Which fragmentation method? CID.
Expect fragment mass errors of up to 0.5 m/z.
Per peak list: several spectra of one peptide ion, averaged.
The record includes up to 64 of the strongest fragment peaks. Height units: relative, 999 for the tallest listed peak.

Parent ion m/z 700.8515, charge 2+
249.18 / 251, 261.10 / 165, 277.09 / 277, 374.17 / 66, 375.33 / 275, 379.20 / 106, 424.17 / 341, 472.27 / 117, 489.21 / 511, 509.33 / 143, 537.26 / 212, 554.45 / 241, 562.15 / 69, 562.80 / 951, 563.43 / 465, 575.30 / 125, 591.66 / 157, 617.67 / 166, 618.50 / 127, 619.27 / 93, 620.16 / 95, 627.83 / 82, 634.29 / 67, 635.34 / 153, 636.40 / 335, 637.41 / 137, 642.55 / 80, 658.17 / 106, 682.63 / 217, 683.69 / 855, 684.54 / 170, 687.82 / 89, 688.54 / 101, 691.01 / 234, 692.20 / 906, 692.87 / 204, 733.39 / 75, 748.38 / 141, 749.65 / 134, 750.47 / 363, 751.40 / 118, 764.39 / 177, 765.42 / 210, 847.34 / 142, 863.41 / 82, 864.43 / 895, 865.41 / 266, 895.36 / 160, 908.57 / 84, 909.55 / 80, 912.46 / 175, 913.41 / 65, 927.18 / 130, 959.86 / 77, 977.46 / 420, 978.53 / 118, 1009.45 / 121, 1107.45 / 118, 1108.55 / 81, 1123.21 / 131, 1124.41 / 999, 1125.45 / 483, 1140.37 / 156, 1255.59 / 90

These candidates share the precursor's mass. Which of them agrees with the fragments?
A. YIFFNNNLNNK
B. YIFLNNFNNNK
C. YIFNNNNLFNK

The peptide is YIFLNNFNNNK (B). Matching the b and y ions to the spectrum gives 11 for A, 16 for B and 13 for C.

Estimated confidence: 99%
What each peak is: 261.10: y2, 375.33: y3, 489.21: y4, 636.40: y5, 750.47: y6, 864.43: y7, 977.46: y8, 1124.41: y9, 562.80: y9^2+, 277.09: b2, 424.17: b3, 537.26: b4, 765.42: b6, 912.46: b7, 733.39: y6-NH3, 847.34: y7-NH3, 634.29: b5-NH3, 748.38: b6-NH3, 895.36: b7-NH3, 1009.45: b8-NH3, 249.18: a2, 509.33: a4, 692.20: precursor-H2O^2+, 637.41: y5 13C, 751.40: y6 13C, 865.41: y7 13C, 913.41: b7 13C, 978.53: y8 13C, 1125.45: y9 13C